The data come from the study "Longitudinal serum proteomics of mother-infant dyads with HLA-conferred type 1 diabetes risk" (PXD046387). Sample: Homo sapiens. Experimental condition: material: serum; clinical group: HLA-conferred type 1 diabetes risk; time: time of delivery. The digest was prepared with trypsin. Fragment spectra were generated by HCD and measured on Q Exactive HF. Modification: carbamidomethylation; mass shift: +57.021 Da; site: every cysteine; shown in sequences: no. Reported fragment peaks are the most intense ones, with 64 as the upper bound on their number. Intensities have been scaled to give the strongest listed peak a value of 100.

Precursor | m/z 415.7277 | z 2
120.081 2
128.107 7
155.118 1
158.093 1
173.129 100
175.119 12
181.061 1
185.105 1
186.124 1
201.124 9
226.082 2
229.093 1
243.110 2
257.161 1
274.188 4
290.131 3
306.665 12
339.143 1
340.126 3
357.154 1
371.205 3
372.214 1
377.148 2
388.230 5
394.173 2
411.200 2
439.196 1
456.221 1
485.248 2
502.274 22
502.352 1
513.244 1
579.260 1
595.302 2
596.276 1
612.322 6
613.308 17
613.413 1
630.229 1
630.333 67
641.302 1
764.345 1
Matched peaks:
- 175.12: y1 +R
- 274.19: y2 +V
- 388.23: y3 +N
- 502.27: y4 +N
- 630.33: y5 +Q
- 372.21: y6^2+ +I
- 201.12: b2 +SI
- 158.09: y1-17
- 257.16: y2-17
- 371.21: y3-17
- 485.25: y4-17
- 613.31: y5-17
- 173.13: a2
- 229.09: internal-NN
- 243.11: internal-QN
- 357.15: internal-QNN
- 456.22: internal-QNNV
Top hit: SIQNNVR - almost certain
Mods: none
Monoisotopic mass: 829.4406 Da
Precursor mass error: +0.3 ppm
Share of listed intensity explained: 81%
Cleavages seen: 6 of 6
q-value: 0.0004
Precursor neutral mass: 829.441 Da
Order taken from the database: none